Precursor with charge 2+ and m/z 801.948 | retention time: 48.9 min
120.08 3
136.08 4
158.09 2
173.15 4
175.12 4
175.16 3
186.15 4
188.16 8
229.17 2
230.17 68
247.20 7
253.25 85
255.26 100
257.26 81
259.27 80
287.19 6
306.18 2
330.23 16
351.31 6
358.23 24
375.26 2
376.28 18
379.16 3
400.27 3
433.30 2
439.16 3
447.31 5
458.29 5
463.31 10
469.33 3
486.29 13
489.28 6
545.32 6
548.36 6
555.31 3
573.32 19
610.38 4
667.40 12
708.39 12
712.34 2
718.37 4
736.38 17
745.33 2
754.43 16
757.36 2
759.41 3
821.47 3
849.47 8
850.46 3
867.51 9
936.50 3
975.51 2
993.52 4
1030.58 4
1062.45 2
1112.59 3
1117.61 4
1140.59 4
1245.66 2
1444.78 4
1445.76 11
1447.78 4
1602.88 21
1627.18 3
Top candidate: [TMT6plex]-QQSYLSGFSK[TMT6plex] (prob. 0.99)
Modifications: a TMT 6/10/11-plex tag on the N-terminus and a TMT 6/10/11-plex tag on K10; Elemental formula: C67[13C]8H117N15[15N]2O21; Calculated mass: 1601.8819 Da; Matched intensity: 41%; Bond coverage: 9 of 9; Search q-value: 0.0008; Measured neutral mass: 1601.881 Da; Stretches of unproven order: none
Explained peaks: 120.08 (imm F); 136.08 (imm Y); 230.17 (intact tag); 330.23 (a(1)); 358.23 (b(1)); 376.28 (y(1)); 379.16 (QSY internal); 458.29 (a(2)); 463.31 (y(2)); 486.29 (b(2)); 545.32 (a(3)); 555.31 (b(3)-H2O); 573.32 (b(3)); 610.38 (y(3)); 667.40 (y(4)); 708.39 (a(4)); 718.37 (b(4)-H2O); 736.38 (b(4)); 754.43 (y(5)); 821.47 (a(5)); 849.47 (b(5)); 867.51 (y(6)); 936.50 (b(6)); 975.51 (b(7)-H2O); 993.52 (b(7)); 1030.58 (y(7)); 1112.59 (a(8)); 1117.61 (y(8)); 1140.59 (b(8)); 1245.66 (y(9)); 1602.88 (parent)

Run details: Sample species: Lathyrus oleraceus subsp. oleraceus. Conditions of this sample: material: seed protein isolate. The protein sample was treated with trypsin for digestion. Tandem mass spectra were obtained on Q Exactive.